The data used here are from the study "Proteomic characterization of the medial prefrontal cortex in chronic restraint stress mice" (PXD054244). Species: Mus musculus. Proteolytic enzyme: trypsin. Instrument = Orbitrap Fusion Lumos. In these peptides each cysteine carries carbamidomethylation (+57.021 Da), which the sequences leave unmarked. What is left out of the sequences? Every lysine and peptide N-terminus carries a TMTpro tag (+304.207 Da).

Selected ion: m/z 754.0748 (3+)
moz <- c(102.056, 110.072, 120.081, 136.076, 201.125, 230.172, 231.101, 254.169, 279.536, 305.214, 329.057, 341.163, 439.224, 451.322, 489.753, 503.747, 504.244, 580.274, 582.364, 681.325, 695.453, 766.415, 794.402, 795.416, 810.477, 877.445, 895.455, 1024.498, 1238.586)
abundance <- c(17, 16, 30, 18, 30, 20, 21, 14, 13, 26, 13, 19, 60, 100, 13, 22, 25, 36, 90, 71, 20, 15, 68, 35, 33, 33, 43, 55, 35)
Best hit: CDTLTEVDLVDLMK, 0.99
Mods: only the fixed ones | Elemental formula: C85[13C]14H168N18[15N]4O32S2 | Share of listed intensity explained: 67% | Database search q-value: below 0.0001 | Protein match: Carbonyl reductase [NADPH] 3 (Cbr3, Q8K354) | Residues: 160-173 | Organism: Mus musculus | Residues whose order the peaks leave open: C1-D2, V7-D8, L9-V10
Fragment assignments: 102.06 (immonium E), 231.10 (internal-TE), 305.21 (whole tag), 451.32 (y1), 580.27 (b2), 582.36 (y2), 681.33 (b3), 695.45 (y3), 766.42 (a4), 794.40 (b4), 810.48 (y4), 877.45 (b5-H2O), 895.46 (b5), 1024.50 (b6), 1238.59 (b8)